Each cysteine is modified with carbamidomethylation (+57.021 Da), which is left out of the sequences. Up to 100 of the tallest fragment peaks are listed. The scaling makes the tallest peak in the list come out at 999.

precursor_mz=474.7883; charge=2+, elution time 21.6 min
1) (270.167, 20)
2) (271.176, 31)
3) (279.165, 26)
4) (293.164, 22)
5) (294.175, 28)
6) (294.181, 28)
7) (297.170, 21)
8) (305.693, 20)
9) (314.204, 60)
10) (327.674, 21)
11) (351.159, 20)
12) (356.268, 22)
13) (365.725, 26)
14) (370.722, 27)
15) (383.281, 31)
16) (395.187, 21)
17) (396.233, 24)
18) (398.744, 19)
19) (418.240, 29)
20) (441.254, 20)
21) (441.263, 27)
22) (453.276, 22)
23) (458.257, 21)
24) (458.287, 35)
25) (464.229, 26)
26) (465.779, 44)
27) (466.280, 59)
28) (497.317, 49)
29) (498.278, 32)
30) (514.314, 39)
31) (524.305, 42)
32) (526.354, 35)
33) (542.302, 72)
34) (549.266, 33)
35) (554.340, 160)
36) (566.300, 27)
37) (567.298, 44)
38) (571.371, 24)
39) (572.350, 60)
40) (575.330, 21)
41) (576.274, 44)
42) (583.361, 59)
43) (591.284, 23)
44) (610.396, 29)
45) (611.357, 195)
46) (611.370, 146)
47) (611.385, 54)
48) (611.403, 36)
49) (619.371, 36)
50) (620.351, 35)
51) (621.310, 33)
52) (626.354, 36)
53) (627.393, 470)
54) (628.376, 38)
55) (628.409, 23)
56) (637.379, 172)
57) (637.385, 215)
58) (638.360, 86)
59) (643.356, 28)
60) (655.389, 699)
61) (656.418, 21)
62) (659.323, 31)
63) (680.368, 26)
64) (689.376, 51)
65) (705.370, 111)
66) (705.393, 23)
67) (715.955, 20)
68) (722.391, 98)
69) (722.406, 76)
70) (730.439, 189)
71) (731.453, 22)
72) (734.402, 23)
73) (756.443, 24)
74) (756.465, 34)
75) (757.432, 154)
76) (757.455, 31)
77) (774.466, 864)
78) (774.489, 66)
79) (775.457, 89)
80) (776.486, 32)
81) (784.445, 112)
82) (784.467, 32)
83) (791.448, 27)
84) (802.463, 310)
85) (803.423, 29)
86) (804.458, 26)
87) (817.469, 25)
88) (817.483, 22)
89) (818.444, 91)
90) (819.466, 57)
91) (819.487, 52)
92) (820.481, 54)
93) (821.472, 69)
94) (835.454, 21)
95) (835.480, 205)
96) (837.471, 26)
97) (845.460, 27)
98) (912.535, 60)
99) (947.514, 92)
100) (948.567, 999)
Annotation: y2 = 294.181, b3 = 383.281, y7²⁺ = 418.240, int. LRNG = 441.254, precursor-H2O²⁺ = 465.779, precursor-NH3²⁺ = 466.280, b4 = 497.317, y5-NH3 = 549.266, b5 = 554.340, y5 = 566.300, a6 = 627.393, b6-H2O = 637.379, b6-NH3 = 638.360, b6 = 655.389, y6-NH3 = 705.370, y6 = 722.391, a7 = 774.466, b7-H2O = 784.445, b7 = 802.463, y7-H2O = 817.469, y7-NH3 = 818.444, y7 = 835.480, precursor = 948.567
Possible identities:
1. LLRNGTFK [near certain, 99%]
Theoretical neutral mass: 947.5553 Da
Precursor mass error: +7.2 ppm
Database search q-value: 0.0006
Precursor neutral mass: 947.562 Da

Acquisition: This one is from Chryseobacterium nematophagum. Recorded for this sample: material: culture supernatant (secreted proteins); genotype: wild type; time: overnight culture; extract: TCA precipitation. The peptides come from proteins digested with trypsin. The spectra were recorded on timsTOF HT.